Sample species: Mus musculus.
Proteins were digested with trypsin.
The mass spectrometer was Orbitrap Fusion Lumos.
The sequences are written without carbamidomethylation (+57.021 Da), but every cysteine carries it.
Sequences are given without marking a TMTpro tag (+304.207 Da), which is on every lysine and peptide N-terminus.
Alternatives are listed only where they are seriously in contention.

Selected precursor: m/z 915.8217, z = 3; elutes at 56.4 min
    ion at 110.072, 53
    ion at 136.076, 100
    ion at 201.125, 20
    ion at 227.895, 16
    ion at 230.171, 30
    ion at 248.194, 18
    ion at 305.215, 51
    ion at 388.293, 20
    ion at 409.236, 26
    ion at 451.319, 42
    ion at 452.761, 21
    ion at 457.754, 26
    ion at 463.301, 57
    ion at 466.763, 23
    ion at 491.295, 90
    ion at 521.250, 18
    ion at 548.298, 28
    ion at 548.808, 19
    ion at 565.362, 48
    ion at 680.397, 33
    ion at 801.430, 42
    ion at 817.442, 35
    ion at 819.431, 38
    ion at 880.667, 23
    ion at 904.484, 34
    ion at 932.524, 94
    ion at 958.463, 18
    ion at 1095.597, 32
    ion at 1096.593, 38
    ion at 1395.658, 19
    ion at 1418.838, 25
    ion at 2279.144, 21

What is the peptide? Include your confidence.
WPGSSLYYEVEILSHDNK
Conf.: 0.99

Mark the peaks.
110.072 imm(H); 136.076 imm(Y); 201.125 SL internal; 305.215 cleaved tag; 451.319 y1; 463.301 a1; 491.295 b1; 565.362 y2; 680.397 y3; 801.430 b5-H2O; 817.442 y4; 819.431 b5; 904.484 y5; 932.524 b6; 1095.597 b7; 1096.593 b7+i

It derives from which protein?
Delta(14)-sterol reductase LBR (Lbr, Q3U9G9), residues 16 to 33.

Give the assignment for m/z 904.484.
mz=904.484; ion=y5; description=the last 5 residues (SHDNK), charge 1+

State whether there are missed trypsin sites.
No, none.

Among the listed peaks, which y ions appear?
y1, y2, y3, y4 and y5.